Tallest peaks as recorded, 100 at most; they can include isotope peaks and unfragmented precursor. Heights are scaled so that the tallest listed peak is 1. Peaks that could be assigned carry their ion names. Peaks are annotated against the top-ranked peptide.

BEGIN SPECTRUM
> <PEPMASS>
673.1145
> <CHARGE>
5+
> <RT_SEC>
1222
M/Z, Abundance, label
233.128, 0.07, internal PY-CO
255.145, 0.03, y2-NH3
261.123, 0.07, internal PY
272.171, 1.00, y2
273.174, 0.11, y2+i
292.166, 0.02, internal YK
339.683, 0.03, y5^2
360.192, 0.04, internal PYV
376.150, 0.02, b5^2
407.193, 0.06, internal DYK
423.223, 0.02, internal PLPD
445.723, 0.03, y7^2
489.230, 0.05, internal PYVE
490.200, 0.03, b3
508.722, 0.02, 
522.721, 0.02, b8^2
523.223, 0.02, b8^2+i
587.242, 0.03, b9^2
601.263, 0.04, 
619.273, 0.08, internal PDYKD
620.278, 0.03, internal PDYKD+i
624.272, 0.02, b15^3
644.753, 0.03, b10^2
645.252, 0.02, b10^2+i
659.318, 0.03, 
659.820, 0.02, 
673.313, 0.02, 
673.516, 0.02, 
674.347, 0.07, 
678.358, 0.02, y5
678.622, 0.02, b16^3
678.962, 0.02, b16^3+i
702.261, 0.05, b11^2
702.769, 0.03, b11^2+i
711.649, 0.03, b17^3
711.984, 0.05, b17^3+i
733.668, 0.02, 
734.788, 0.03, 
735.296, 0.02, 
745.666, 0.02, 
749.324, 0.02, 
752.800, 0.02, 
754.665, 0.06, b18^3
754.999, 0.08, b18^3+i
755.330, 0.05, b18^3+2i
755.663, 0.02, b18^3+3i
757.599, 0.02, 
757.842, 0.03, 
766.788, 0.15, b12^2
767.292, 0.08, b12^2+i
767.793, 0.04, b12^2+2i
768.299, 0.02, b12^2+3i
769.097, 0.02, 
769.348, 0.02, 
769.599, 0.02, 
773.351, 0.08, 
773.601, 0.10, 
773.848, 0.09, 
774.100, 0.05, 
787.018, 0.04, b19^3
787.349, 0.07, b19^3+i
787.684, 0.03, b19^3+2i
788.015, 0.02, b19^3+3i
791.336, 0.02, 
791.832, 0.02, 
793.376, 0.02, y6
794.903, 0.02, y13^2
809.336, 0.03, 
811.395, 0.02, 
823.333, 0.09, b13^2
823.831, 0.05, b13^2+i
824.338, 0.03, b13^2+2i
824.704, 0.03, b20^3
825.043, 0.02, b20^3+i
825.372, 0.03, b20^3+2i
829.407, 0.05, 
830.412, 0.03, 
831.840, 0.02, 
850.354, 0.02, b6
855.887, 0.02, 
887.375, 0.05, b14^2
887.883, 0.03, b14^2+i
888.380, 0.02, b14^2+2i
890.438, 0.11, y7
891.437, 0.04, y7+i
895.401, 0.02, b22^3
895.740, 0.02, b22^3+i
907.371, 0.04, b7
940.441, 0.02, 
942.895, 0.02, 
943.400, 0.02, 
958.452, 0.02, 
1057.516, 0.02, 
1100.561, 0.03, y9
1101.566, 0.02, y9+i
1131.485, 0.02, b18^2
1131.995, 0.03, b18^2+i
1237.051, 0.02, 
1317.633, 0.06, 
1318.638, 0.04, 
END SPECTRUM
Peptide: DRW[+31.9898]M[+15.9949]NVGHEDDELKPYVEPLPDYKDPR
Reliability: 85%
Other contenders: n/a
Elemental formula: C147H217N39O50S; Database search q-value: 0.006; Source protein: Serine/threonine-protein kinase MARK2 (MARK2, Q7KZI7); Protein's organism: Homo sapiens; Stretches of unproven order: D1-W3, M4-N5, Y23-D25, P26-R27

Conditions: The biological material was derived from Homo sapiens. Conditions of this sample: strain: 293A; material: immunopurified MARK2 gel band from transfected cells; genotype: MARK2-K82R (kinase inactive) overexpression. Proteins were subjected to digestion with trypsin. Acquisition: HCD on Q Exactive HF.